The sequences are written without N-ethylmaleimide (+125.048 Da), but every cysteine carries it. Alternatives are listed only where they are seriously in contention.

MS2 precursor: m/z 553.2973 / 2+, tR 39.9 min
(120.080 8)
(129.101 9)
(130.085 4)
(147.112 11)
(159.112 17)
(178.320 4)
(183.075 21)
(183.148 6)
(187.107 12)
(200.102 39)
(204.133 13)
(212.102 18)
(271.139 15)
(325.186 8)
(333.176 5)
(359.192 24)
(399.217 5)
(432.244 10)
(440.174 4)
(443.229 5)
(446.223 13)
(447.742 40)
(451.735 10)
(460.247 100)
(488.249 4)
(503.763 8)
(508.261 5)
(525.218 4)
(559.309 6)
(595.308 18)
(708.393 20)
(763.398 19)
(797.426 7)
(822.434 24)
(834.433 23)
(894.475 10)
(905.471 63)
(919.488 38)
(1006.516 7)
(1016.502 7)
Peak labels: y1 +K (147.112); y2 +G (204.133); y3 +E (333.176); y4 +V (432.244); y5 +Y (595.308); y6 +L (708.393); y7 +N (822.434); y8 +P (919.488); y8++ (460.247); y9 +S (1006.516); y9++ (503.763); b2 +VS (187.107); y1-H2O (129.101); y1-NH3 (130.085); y8-NH3++ (451.735); a2 (159.112); int PN (212.102); int PNL (325.186); int PNLY (488.249)
Plausible peptides:
  VSPNLYVEGK (secure, 99%)
Calculated monoisotopic mass: 1104.5815 Da; Precursor mass error: -1.3 ppm; Share of listed intensity explained: 50%; Cleavages seen: 9 of 9; Neutral mass: 1104.580 Da; Residues the ladder does not order: none
Likely interfering peptide: AQAAGFLSPDK [z=2] - b2 (200.102); b3 (271.139); y3 (359.192); y4 (446.223); y5 (559.309); y7 (763.398); y8 (834.433); y9 (905.471)

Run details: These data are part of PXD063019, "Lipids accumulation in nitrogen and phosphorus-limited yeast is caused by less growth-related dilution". Organisms in this study: Yarrowia lipolytica and Rhodotorula toruloides. Conditions of this sample: strain: IFO0880; material: cells; method: label-free data-dependent acquisition, Orbitrap Fusion Lumos. The proteins underwent trypsin digestion. Fragment ions were generated by HCD.